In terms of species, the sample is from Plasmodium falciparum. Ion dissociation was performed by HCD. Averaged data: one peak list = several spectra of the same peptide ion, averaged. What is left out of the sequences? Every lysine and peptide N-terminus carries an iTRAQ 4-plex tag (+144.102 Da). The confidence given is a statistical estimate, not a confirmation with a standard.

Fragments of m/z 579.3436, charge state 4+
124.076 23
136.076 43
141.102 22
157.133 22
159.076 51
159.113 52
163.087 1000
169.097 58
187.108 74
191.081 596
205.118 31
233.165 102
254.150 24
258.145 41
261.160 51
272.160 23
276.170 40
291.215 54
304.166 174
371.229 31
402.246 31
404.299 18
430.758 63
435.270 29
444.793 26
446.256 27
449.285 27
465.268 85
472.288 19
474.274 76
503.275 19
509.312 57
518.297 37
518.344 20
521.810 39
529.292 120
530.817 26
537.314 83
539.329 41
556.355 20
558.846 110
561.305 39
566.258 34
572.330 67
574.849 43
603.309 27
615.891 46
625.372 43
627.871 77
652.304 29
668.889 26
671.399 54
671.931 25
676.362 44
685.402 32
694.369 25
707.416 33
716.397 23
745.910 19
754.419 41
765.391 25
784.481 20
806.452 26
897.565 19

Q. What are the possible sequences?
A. KSEINSLPPYLIVHFLR
Posterior probability: 99%

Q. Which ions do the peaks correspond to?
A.
136.076,Imm-Y
430.758,b5²⁺
435.270,y3
449.285,y7²⁺
465.268,b6-H2O²⁺
474.274,b6²⁺
521.810,b7-H2O²⁺
530.817,b7²⁺
572.330,y4
627.871,b9²⁺
671.399,y5
784.481,y6
897.565,y7

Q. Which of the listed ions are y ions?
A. y3, y4, y5, y6 and y7.

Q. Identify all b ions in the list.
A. b5, b6, b7 and b9.